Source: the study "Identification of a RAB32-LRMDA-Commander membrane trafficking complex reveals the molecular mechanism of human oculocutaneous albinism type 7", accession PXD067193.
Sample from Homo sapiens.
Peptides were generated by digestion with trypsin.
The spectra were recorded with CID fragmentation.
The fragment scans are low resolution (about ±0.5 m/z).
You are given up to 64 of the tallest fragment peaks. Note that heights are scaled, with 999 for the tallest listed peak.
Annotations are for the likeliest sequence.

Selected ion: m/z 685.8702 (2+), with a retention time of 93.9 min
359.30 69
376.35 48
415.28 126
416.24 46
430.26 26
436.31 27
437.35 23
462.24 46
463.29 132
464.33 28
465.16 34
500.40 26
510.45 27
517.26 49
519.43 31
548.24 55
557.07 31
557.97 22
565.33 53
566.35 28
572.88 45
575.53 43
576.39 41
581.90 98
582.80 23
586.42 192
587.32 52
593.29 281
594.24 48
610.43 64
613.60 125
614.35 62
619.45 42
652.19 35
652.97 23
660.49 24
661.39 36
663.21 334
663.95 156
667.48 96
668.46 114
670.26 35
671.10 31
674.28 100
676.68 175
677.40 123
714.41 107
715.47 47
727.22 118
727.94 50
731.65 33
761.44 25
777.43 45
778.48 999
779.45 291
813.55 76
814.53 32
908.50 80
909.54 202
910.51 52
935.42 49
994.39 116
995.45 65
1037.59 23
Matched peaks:
- 376.35: y1
- 463.29: y2
- 610.43: y3
- 778.48: y5
- 909.54: y6
- 1037.59: y7
- 462.24: b4
- 593.29: b5
- 908.50: b8
- 359.30: y1-NH3
- 565.33: a5
- 464.33: y2 iso1
- 594.24: b5 iso1
- 779.45: y5 iso1
- 910.51: y6 iso1
Putative peptide: YGIQMPAFSK[TMT6plex]
Confidence in the match: very strong, 99%
Could also be: n/a
Modified residues: a TMT 6/10/11-plex tag on K10
Precursor mass error: -0.6 ppm
Explained intensity: 42%
Bond coverage: 6 of 9
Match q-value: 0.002
Organism: Homo sapiens
Precursor neutral mass: 1369.726 Da
Order not shown by the fragments: Y1-I3, P6-A7